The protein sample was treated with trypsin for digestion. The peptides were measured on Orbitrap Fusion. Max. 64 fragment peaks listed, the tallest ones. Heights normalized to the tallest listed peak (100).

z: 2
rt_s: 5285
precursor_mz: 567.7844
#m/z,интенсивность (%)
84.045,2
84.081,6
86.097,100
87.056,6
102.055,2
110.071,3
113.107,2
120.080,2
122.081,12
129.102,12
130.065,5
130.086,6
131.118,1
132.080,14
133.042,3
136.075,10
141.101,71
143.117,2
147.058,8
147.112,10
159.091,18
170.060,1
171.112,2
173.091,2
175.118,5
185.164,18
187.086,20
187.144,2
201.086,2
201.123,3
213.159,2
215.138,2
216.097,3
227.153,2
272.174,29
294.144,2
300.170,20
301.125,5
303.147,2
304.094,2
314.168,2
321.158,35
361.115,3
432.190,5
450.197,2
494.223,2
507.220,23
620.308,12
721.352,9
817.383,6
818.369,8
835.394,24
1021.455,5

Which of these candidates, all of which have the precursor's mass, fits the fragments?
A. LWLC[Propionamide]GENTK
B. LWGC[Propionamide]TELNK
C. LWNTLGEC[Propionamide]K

Which one? C, LWNTLGEC[Propionamide]K. Counting the matched b and y ions gives 3 for A, 3 for B and 8 for C.

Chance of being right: 90%
What each peak is:
m/z 86.097: imm L/I
m/z 321.158: y2
m/z 272.174: a2
m/z 835.394: y7
m/z 507.220: y4
m/z 300.170: b2
m/z 159.091: imm W
m/z 129.102: y1-H2O
m/z 620.308: y5
m/z 147.112: y1
m/z 721.352: y6
m/z 818.369: y7-NH3
m/z 87.056: imm N
m/z 84.081: imm K-NH3
m/z 130.086: y1-NH3
m/z 817.383: y7-H2O
m/z 432.190: y3-H2O
m/z 216.097: internal-NT
m/z 361.115: internal-GEC[Propionamide]
m/z 102.055: imm E
m/z 143.117: internal-LG-CO
m/z 171.112: internal-LG
m/z 303.147: y2-H2O
m/z 84.045: imm E-H2O
m/z 450.197: y3
m/z 304.094: internal-EC[Propionamide]
m/z 215.138: internal-TL
m/z 187.144: internal-TL-CO